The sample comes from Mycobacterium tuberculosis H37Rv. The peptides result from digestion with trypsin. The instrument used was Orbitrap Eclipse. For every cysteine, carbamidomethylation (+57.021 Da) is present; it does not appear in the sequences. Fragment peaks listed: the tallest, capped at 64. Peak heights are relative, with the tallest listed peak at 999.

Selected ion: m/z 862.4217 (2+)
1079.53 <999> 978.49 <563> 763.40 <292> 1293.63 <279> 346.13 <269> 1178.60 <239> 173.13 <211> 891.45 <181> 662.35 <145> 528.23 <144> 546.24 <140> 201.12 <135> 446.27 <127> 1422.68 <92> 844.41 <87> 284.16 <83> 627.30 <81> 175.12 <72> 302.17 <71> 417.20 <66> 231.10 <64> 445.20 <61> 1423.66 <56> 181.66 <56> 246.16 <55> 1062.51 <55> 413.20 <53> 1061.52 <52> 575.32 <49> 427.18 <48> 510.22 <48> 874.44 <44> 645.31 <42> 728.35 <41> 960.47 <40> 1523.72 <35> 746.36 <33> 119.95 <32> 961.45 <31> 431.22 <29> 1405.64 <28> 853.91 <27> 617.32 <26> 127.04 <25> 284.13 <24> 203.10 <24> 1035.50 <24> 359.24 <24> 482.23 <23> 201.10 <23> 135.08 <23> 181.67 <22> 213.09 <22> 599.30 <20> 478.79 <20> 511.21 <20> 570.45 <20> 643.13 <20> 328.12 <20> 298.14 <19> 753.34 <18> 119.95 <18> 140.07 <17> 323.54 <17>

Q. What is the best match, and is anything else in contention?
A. SLTEDVTSQTSESLAR
Posterior probability: 99%

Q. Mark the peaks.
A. y1 at 175.12, y2 at 246.16, y3 at 359.24, y4 at 446.27, y5 at 575.32, y6 at 662.35, y7 at 763.40, y8 at 891.45, y9 at 978.49, y10 at 1079.53, y11 at 1178.60, y12 at 1293.63, y13 at 1422.68, y14 at 1523.72, b2 at 201.12, b3 at 302.17, b4 at 431.22, b5 at 546.24, b6 at 645.31, b7 at 746.36, b9 at 961.45, y9-H2O at 960.47, y10-H2O at 1061.52, y13-NH3 at 1405.64, b3-H2O at 284.16, b4-H2O at 413.20, b5-H2O at 528.23, b6-H2O at 627.30, b7-H2O at 728.35, a2 at 173.13, a6 at 617.32, p-NH3^2 at 853.91, internal TE-CO at 203.10, internal TE-H2O at 213.09, internal TE at 231.10, internal TED-H2O at 328.12, internal TED at 346.13, internal SESL at 417.20, internal TEDV at 445.20

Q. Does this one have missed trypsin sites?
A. The peptide contains none.

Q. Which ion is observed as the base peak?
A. The ion y10 accounts for m/z 1079.53: the last 10 residues (TSQTSESLAR), charge 1+.

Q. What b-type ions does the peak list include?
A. b2, b3, b4, b5, b6, b7 and b9.

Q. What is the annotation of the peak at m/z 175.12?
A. m/z 175.12 corresponds to y1, i.e. the last residue (R), charge 1+.